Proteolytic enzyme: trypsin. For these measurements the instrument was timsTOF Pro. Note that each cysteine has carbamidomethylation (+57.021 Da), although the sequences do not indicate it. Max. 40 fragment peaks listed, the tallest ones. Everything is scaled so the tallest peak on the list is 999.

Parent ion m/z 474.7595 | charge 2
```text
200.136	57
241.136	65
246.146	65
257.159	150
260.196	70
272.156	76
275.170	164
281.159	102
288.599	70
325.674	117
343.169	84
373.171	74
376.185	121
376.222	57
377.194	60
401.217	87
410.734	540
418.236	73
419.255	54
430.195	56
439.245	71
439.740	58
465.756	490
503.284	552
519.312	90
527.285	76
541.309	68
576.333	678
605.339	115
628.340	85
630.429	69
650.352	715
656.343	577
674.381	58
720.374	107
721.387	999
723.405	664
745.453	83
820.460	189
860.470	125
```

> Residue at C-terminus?
Lysine, symbol K.

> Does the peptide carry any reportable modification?
The answer is no.

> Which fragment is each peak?
200.14 is a2 | 257.16 is y2-H2O | 275.17 is y2 | 281.16 is b3-H2O | 325.67 is y5^2+ | 373.17 is y3-NH3 | 376.19 is int. FLD | 410.73 is y7^2+ | 465.76 is prec-H2O^2+ | 503.28 is y4 | 541.31 is b5-H2O | 650.35 is y5 | 656.34 is b6-H2O | 721.39 is y6 | 820.46 is y7

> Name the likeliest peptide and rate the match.
QVAFLDQK - 99%

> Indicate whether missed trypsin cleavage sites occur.
No site was missed.

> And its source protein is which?
DUF4139 domain-containing protein (CCNA_01089, A0A0H3C7A5), residues 384 to 391.

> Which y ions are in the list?
y2, y4, y5, y6 and y7.

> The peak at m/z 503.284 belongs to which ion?
For m/z 503.284, the assignment is y4: the last 4 residues (LDQK), charge 1+.